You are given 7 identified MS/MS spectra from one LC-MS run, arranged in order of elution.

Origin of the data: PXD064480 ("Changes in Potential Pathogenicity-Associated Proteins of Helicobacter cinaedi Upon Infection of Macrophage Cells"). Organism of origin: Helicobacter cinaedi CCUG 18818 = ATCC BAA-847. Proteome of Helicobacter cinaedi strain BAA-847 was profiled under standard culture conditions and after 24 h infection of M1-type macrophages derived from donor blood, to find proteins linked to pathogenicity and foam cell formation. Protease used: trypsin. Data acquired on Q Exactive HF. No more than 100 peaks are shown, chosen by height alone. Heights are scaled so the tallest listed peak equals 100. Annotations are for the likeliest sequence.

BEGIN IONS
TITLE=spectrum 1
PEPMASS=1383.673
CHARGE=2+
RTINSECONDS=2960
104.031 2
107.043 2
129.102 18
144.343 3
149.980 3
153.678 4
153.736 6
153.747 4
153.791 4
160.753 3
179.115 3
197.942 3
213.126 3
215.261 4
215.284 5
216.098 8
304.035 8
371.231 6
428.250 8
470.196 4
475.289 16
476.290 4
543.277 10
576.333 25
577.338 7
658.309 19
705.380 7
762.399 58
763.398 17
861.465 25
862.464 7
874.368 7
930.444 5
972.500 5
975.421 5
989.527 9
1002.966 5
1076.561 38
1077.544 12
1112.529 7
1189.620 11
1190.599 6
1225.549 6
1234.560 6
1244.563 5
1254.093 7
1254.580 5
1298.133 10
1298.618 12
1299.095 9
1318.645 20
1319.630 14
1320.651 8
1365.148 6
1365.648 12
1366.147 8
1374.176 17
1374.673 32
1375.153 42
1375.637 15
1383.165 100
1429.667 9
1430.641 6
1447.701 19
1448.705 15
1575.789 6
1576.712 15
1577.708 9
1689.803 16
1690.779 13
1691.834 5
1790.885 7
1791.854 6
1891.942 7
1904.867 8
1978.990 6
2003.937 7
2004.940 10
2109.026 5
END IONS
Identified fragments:
  129.102 y1-H2O
  216.098 internal TN
  371.231 y3-NH3
  428.250 b4
  475.289 y4
  476.290 y4 13C
  543.277 b5
  576.333 y5
  577.338 y5 13C
  658.309 b6
  705.380 y6
  762.399 y7
  763.398 y7 13C
  861.465 y8
  862.464 y8 13C
  874.368 b8
  972.500 y9-NH3
  975.421 b9
  989.527 y9
  1076.561 y10
  1189.620 y11
  1225.549 y22-NH3++
  1244.563 b23-H2O++
  1298.133 y23++
  1374.176 p-H2O++
  1374.673 p-NH3++
  1383.165 p++
  1429.667 b13-H2O
  1430.641 b13-NH3
  1447.701 y13
  1448.705 y13 13C
  1575.789 y14
  1576.712 b14
  1577.708 b14 13C
  1689.803 b15
  1790.885 y16
  1891.942 y17
  1904.867 b17
  1978.990 y18
  2003.937 b18
  2004.940 b18 13C
Interpretation: AVKEDDESTTNKEEISQVGETSQIK selected as M+1
Match probability: 99%
Chemical formula: C113H189N31O49 | Backbone bonds with an ion: 17 of 24

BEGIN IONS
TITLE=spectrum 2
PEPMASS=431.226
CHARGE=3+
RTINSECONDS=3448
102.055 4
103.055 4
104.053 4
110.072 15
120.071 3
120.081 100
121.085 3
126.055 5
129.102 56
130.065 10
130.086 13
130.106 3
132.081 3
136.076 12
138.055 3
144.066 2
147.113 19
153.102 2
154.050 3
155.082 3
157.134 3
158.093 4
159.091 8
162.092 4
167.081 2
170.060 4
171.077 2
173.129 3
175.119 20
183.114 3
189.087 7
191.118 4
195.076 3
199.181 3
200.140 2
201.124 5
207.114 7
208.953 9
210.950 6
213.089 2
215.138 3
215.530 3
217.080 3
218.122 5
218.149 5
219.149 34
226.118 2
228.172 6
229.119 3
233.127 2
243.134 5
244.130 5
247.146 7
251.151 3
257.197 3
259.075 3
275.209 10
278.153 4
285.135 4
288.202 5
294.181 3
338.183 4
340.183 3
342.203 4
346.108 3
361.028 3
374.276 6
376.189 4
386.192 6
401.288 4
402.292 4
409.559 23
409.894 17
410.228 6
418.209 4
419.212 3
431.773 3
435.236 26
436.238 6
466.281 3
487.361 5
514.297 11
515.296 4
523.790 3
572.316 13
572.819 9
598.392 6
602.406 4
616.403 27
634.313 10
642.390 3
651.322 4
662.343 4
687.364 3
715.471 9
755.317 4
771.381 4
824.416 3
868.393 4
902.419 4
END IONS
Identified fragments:
  104.053 imm(M)
  136.076 imm(Y)
  158.093 y1-NH3
  175.119 y1
  218.122 y3++
  338.183 y2
  409.559 p-CH4SO+++
  409.894 p-CH4SO+++ 13C
  410.228 p-CH4SO+++ 13C2
  418.209 y3-NH3
  419.212 y3-NH3 13C
  435.236 y3
  436.238 y3 13C
  466.281 y7++
  523.790 y8++
  572.316 y9++
  572.819 y9++ 13C
Interpretation: M[Oxidation]PDRLNIPYR selected as M+1
Match probability: 90%
Chemical formula: C56H91N17O16S | Backbone bonds with an ion: 6 of 9

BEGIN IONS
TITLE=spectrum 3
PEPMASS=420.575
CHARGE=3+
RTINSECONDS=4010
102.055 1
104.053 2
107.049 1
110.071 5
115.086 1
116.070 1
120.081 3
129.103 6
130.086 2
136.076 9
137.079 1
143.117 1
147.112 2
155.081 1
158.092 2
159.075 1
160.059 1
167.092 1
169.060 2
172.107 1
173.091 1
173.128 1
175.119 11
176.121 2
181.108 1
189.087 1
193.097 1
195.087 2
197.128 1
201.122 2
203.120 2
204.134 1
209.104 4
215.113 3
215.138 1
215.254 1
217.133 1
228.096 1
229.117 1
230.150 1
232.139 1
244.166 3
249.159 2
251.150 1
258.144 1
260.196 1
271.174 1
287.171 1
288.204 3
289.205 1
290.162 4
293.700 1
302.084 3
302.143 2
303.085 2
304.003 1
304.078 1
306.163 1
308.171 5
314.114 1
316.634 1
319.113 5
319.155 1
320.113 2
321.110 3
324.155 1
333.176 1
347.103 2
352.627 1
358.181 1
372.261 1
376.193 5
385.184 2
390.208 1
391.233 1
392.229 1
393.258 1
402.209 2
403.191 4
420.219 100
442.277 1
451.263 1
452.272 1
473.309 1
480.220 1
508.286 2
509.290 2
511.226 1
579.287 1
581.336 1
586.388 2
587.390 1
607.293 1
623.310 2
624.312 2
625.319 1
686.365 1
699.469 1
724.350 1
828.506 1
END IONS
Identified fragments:
  102.055 a1
  104.053 imm(M)
  129.103 y1-H2O
  130.086 y1-NH3
  147.112 y1
  173.091 a2
  244.166 y2
  293.700 y5++
  314.114 b3-H2O
  372.261 y3
  473.309 y4
  508.286 b9++
  586.388 y5
  587.390 y5 13C
  699.469 y6
  828.506 y7
Interpretation: EAMVEILTKPK selected as M+1
Match probability: 90%
Chemical formula: C56H99N13O17S | Backbone bonds with an ion: 7 of 10

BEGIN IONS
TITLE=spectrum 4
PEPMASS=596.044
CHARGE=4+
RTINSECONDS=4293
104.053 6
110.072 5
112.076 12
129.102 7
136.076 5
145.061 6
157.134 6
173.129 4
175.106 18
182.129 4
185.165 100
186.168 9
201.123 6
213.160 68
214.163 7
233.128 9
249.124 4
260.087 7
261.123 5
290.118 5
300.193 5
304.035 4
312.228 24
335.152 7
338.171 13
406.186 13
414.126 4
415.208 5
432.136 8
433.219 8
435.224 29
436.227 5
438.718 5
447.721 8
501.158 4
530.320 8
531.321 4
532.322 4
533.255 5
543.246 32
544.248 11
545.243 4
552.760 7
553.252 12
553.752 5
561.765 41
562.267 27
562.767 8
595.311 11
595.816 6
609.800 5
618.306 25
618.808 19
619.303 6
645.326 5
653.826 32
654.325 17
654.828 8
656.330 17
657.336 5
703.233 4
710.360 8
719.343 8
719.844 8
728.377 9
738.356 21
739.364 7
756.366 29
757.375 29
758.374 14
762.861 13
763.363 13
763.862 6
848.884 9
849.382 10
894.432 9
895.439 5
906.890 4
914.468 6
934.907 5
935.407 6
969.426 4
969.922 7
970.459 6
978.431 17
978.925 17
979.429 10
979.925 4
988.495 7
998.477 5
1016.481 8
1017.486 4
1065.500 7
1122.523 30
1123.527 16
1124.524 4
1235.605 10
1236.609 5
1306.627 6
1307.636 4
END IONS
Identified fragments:
  104.053 imm(M)
  110.072 imm(H)
  145.061 internal SG
  173.129 internal IS-CO
  185.165 a2
  186.168 a2 13C
  201.123 internal IS
  213.160 b2
  214.163 b2 13C
  260.087 internal SGD
  290.118 internal SMA
  300.193 internal VIS
  312.228 b3
  335.152 y2
  406.186 y3
  438.718 y7-H2O++
  447.721 y7++
  533.255 y9++
  543.246 y4
  544.248 y4 13C
  552.760 y10-H2O++
  553.252 y10-NH3++
  553.752 y10-NH3++ 13C
  561.765 y10++
  562.267 y10++ 13C
  562.767 y10++ 13C2
  609.800 y11-NH3++
  618.306 y11++
  618.808 y11++ 13C
  653.826 y12++
  654.325 y12++ 13C
  654.828 y12++ 13C2
  656.330 y5
  657.336 y5 13C
  719.343 y13++
  719.844 y13++ 13C
  757.375 y6
  758.374 y6 13C
  762.861 y14++
  763.363 y14++ 13C
  763.862 y14++ 13C2
  848.884 y16++
  849.382 y16++ 13C
  894.432 y7
  895.439 y7 13C
  934.907 y18++
  935.407 y18++ 13C
  969.426 y19-H2O++
  969.922 y19-H2O++ 13C
  978.431 y19++
  978.925 y19++ 13C
  979.429 y19++ 13C2
  979.925 y19++ 13C3
  1065.500 y9
  1122.523 y10
  1123.527 y10 13C
  1124.524 y10 13C2
  1235.605 y11
  1236.609 y11 13C
Interpretation: VIVISGDGDSMAIGGNHTIHAC[Carbamidomethyl]R selected as M+1
Match probability: 99%
Chemical formula: C98H162N32O33S2 | Backbone bonds with an ion: 17 of 22

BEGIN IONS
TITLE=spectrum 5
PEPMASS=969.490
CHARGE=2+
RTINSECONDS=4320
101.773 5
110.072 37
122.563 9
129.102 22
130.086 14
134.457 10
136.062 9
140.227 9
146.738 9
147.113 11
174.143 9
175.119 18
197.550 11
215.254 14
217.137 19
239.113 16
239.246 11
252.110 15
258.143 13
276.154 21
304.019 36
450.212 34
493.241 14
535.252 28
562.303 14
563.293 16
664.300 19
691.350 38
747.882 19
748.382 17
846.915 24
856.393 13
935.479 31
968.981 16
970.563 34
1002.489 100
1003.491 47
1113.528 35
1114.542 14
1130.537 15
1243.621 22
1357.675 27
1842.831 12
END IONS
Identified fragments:
  110.072 imm(H)
  129.102 y1-H2O
  130.086 y1-NH3
  147.113 y1
  217.137 a2
  239.113 internal TH
  252.110 internal HN
  258.143 y2-H2O
  276.154 y2
  493.241 y8-NH3++
  535.252 y4
  563.293 internal PTHNL
  664.300 y5
  691.350 internal PTHNLQ
  747.882 y12++
  748.382 y12++ 13C
  846.915 y14++
  935.479 b8
  968.981 p++
  1002.489 y8
  1003.491 y8 13C
  1113.528 y9-NH3
  1130.537 y9
  1243.621 y10
  1357.675 y11
Interpretation: MLPTHNLQPLQEC[Carbamidomethyl]VEK selected as M+1
Match probability: 99%
Chemical formula: C83H137N23O26S2 | Backbone bonds with an ion: 10 of 15

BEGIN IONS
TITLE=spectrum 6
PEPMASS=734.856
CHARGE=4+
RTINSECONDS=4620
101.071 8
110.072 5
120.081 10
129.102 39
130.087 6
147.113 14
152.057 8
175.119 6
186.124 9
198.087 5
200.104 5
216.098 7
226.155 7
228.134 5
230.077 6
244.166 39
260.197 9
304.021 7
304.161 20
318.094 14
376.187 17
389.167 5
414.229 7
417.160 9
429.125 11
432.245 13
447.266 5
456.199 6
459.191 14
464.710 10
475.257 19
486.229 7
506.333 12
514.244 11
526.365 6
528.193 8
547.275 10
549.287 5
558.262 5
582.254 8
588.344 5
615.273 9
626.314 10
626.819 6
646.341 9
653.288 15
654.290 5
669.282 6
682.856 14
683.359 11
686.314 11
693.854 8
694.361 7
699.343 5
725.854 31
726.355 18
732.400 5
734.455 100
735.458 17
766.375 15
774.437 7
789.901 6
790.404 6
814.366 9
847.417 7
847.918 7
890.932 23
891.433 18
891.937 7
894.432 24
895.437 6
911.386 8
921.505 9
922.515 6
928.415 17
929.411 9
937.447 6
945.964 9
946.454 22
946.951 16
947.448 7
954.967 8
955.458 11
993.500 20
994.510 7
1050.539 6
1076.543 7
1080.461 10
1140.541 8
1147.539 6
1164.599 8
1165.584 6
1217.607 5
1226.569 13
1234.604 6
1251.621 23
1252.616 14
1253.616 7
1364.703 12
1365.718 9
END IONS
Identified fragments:
  101.071 imm(Q)
  120.081 imm(F)
  129.102 y1-H2O
  130.087 y1-NH3
  147.113 y1
  198.087 internal QS-H2O
  200.104 internal AQ
  216.098 internal QS
  226.155 y2-H2O
  228.134 internal VQ
  230.077 b2
  244.166 y2
  318.094 internal SDD
  417.160 internal SDDV
  432.245 y4
  456.199 b8-NH3++
  464.710 b8++
  486.229 b4
  514.244 b9++
  547.275 y5
  615.273 b5
  626.314 y11++
  626.819 y11++ 13C
  646.341 y6
  669.282 b6-NH3
  682.856 y12++
  683.359 y12++ 13C
  686.314 b6
  774.437 y7
  789.901 y14++
  790.404 y14++ 13C
  814.366 b7
  847.417 y15++
  847.918 y15++ 13C
  890.932 y16++
  891.433 y16++ 13C
  891.937 y16++ 13C2
  911.386 b8-NH3
  921.505 y8
  922.515 y8 13C
  928.415 b8
  929.411 b8 13C
  945.964 y17-H2O++
  946.454 y17-NH3++
  946.951 y17-NH3++ 13C
  947.448 y17-NH3++ 13C2
  954.967 y17++
  1050.539 y9
  1164.599 y10
  1234.604 y11-NH3
  1251.621 y11
  1252.616 y11 13C
  1253.616 y11 13C2
  1364.703 y12
  1365.718 y12 13C
Interpretation: DNKQEAQNVQSDDVLSNEFKVDSTPK selected as M+1
Match probability: 99%
Chemical formula: C122H195N35O49 | Backbone bonds with an ion: 21 of 25

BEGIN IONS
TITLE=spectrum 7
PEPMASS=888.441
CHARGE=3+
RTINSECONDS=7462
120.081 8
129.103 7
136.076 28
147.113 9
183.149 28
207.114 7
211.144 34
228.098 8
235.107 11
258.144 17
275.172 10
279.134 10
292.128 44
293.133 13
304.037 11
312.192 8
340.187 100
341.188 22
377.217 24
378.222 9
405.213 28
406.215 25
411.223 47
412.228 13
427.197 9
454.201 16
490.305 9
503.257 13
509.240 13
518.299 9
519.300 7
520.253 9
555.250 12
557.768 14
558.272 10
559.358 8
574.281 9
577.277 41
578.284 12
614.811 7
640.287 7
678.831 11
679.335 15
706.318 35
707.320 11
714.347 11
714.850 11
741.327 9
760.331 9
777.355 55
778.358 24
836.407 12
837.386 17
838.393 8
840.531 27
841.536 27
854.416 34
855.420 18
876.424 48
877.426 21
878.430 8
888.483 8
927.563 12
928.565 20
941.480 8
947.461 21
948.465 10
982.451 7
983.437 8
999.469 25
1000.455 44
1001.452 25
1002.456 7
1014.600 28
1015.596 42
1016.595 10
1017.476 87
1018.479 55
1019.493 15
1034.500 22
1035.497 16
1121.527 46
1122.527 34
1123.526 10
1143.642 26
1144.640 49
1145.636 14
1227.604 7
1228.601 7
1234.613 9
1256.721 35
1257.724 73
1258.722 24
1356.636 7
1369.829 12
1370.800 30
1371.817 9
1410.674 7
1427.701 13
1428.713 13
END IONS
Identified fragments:
  129.103 y1-H2O
  136.076 imm(Y)
  147.113 y1
  258.144 y2-NH3
  275.172 y2
  340.187 internal PLE
  341.188 internal PLE 13C
  411.223 internal PLEA
  412.228 internal PLEA 13C
  427.197 b4
  454.201 internal PNNQ
  509.240 y10-NH3++
  520.253 y4
  555.250 b5
  577.277 y5
  578.284 y5 13C
  640.287 internal PNNQW
  706.318 y6
  707.320 y6 13C
  741.327 b6
  760.331 y7-NH3
  777.355 y7
  778.358 y7 13C
  836.407 b7-H2O
  837.386 b7-NH3
  838.393 b7-NH3 13C
  854.416 b7
  855.420 b7 13C
  876.424 y8
  877.426 y8 13C
  878.430 y8 13C2
  947.461 y9
  948.465 y9 13C
  999.469 b8-H2O
  1000.455 b8-NH3
  1001.452 b8-NH3 13C
  1002.456 b8-NH3 13C2
  1017.476 b8
  1018.479 b8 13C
  1034.500 y10
  1035.497 y10 13C
  1121.527 y11
  1122.527 y11 13C
  1123.526 y11 13C2
  1227.604 b10
  1228.601 b10 13C
  1234.613 y12
  1410.674 b12-NH3
  1427.701 b12
  1428.713 b12 13C
Interpretation: TPNNQWLYPLEAISSAVAEGNMQK selected as M+2
Match probability: 99%
Chemical formula: C117H181N31O38S | Backbone bonds with an ion: 17 of 23